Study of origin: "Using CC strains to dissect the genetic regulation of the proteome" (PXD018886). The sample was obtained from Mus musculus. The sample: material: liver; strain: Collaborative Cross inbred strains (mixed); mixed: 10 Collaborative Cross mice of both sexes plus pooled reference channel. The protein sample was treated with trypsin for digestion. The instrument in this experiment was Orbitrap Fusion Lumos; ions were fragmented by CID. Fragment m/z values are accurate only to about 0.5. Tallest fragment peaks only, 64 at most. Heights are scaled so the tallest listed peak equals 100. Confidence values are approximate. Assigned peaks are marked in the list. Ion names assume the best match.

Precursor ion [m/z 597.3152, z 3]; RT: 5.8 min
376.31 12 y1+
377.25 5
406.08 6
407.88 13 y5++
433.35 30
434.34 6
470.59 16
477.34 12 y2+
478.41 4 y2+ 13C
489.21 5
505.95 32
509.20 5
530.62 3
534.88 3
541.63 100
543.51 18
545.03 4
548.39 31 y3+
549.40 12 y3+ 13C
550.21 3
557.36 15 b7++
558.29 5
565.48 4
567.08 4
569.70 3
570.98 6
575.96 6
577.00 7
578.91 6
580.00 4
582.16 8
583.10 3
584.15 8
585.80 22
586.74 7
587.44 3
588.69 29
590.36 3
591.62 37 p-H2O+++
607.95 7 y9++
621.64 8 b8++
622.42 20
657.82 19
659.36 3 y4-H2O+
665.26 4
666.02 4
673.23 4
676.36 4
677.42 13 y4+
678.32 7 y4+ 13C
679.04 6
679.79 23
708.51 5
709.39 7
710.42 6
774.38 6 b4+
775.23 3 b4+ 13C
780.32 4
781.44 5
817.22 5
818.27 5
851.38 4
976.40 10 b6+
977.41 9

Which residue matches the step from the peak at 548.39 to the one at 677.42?
Delta = 129.03; match: glutamate (E) (residue mass 129.04).

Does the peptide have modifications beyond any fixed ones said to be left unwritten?
Yes: a TMT 6/10/11-plex tag on the N-terminus, carbamidomethylation on C2 and a TMT 6/10/11-plex tag on K11.

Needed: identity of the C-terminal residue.
K, lysine.

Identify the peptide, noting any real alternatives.
[TMT6plex]-WC[Carbamidomethyl]VVSDHEATK[TMT6plex] [0.99]